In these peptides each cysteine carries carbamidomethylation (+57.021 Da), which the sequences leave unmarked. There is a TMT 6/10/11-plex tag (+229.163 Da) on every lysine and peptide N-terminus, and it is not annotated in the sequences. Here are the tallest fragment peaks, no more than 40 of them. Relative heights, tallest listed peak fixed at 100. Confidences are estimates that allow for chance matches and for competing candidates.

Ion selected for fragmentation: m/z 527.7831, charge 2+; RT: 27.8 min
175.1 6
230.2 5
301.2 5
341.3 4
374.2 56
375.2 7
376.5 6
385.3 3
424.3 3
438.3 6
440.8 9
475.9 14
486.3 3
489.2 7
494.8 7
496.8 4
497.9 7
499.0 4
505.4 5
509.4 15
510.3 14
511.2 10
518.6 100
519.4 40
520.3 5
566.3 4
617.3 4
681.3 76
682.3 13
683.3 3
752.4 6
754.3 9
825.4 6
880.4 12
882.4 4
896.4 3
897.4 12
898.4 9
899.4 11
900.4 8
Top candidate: AHQDAQR (0.99)
Mods: only the fixed ones
Error: -0.2 ppm
Bonds covered: 6 of 6
Ion assignments:
m/z 518.6: p-H2O++
m/z 681.3: b4+
m/z 374.2: y3+
m/z 682.3: b4+ M+1
m/z 880.4: b6+
m/z 440.8: b6++
m/z 754.3: y6+
m/z 375.2: y3+ M+1
m/z 489.2: y4+
m/z 175.1: y1+
m/z 752.4: b5+
m/z 438.3: b2+
m/z 301.2: b1+
m/z 566.3: b3+
m/z 617.3: y5+

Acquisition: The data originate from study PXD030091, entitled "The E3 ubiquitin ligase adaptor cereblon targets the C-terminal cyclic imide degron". Species in the dataset: Homo sapiens and Bos taurus. The study maps C-terminal cyclic imide post-translational modifications in proteins and tests whether the E3 ligase adaptor cereblon recognises them as degrons. Proteomes of tissues (red blood cells, bovine lens) and human cell lines were profiled by TMT-labelled quantitative proteomics to see how cereblon regulates these modifications globally. Recorded for this sample: strain: HEK293T; material: cells. Digest: trypsin. The fragmentation method was CID, and the measurements were made on Orbitrap Fusion Lumos. Fragment m/z values are accurate only to about 0.5.